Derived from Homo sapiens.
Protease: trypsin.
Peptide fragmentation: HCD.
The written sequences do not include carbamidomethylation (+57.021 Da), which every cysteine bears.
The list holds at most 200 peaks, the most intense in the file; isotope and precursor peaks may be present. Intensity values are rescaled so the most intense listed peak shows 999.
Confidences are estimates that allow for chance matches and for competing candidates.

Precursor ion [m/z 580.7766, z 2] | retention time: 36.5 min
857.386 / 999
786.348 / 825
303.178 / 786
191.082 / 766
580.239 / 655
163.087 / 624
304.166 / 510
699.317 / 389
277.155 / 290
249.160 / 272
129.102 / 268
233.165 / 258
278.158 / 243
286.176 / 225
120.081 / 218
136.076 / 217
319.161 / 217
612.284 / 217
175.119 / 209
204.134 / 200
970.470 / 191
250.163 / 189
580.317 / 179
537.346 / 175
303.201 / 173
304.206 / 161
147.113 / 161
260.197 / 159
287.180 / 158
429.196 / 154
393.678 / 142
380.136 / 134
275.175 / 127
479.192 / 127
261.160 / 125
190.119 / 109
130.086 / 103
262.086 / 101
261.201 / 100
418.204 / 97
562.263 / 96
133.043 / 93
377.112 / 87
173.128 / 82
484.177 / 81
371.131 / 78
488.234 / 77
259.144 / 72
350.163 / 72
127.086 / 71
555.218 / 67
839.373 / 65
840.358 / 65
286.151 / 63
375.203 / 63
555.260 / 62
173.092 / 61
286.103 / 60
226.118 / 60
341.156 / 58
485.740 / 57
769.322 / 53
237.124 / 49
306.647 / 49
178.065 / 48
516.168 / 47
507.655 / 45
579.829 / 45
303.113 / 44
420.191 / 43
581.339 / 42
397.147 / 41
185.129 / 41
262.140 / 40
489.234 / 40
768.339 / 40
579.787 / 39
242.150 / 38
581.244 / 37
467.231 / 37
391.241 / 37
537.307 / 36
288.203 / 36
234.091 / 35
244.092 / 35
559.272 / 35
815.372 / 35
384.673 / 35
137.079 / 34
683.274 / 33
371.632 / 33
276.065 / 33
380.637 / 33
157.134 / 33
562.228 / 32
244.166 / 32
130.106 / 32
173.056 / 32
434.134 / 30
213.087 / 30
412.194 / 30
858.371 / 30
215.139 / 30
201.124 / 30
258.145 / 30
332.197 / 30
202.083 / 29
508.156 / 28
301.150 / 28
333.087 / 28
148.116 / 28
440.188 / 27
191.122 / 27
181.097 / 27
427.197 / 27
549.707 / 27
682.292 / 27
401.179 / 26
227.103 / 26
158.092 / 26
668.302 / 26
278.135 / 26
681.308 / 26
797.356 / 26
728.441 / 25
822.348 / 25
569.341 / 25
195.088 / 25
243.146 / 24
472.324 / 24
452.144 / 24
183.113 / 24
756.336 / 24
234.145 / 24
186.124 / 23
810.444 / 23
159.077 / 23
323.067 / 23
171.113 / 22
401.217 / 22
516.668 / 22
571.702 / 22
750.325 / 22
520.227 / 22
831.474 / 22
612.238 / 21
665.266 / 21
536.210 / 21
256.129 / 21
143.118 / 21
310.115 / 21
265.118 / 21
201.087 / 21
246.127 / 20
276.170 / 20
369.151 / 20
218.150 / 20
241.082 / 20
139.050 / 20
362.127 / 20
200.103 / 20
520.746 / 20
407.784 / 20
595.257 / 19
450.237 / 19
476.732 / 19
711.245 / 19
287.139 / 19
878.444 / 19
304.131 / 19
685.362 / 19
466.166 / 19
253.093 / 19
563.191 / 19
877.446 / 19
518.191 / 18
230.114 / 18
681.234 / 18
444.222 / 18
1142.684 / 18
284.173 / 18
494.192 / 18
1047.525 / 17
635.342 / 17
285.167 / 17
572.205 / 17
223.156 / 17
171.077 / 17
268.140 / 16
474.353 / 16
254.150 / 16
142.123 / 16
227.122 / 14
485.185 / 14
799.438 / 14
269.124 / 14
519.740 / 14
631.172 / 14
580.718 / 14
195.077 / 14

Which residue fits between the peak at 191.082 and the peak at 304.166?
It works out to 113.084, which fits leucine or isoleucine (L/I) (residue mass 113.084).

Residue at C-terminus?
The residue is arginine (R).

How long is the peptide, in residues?
10 residues.

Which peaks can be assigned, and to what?
y1 175.12
y2 303.18
y3 418.20
y4 555.26
y5 612.28
y5++ 306.65
y6 699.32
y6++ 350.16
y7 786.35
y7++ 393.68
y8 857.39
y8++ 429.20
y9 970.47
y9++ 485.74
b1 191.08
b2 304.17
b3 375.20
b8 858.37
y1-NH3 158.09
y2-H2O 285.17
y3-NH3 401.18
y5-NH3 595.26
y6-H2O 681.31
y6-NH3 682.29
y6-H2O++ 341.16
y7-H2O 768.34
y7-NH3 769.32
y7-H2O++ 384.67
y8-H2O 839.37
y8-H2O++ 420.19
y9-H2O++ 476.73
b2-H2O 286.15
b4-H2O 444.22
b8-H2O 840.36
a1 163.09
a2 276.17
internal LA-CO 157.13
internal AS 159.08
internal LA 185.13
internal GH 195.09
internal DQ 244.09
internal HD 253.09
internal GHD 310.12
internal SSGH 369.15
internal SGHD 397.15
F immonium 120.08

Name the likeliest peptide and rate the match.
[Carbamyl]-FLASSGHDQR
Chance of being right: 99%

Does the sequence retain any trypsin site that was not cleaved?
No, none.

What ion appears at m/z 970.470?
It is y9 at m/z 970.470: the last 9 residues (LASSGHDQR), charge 1+.

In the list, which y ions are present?
y1, y2, y3, y4, y5, y6, y7, y8 and y9.